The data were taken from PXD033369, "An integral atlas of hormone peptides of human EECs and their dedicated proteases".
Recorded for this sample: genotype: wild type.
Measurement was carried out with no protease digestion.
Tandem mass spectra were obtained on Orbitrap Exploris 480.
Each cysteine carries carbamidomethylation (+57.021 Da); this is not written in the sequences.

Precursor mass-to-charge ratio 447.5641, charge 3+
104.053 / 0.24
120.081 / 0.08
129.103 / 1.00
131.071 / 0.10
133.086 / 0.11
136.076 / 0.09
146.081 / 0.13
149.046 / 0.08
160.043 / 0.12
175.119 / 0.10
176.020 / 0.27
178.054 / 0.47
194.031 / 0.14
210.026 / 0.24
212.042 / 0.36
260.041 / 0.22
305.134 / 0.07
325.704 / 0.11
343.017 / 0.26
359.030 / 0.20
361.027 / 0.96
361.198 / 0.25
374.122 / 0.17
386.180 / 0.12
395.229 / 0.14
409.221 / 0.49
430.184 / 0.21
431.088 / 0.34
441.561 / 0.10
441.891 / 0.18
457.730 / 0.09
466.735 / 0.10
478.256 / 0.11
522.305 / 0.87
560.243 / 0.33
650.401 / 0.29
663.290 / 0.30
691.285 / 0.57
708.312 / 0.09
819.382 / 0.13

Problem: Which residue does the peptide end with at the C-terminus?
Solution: Arginine (R)

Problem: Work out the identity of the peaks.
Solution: y1+ (175.119); y3+ (409.221); y4+ (522.305); y5+ (650.401); y5++ (325.704); y8++ (478.256); b3+ (386.180); b5+ (560.243); b6+ (691.285); b7+ (819.382); b8++ (466.735); b8-H2O++ (457.730); a6+ (663.290); prec-H2O+++ (441.561); prec-NH3+++ (441.891); immonium M (104.053); immonium F (120.081)

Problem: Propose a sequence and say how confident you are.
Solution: NRDSSMKLSFR
Match confidence: 0.99
Lower-ranked matches: none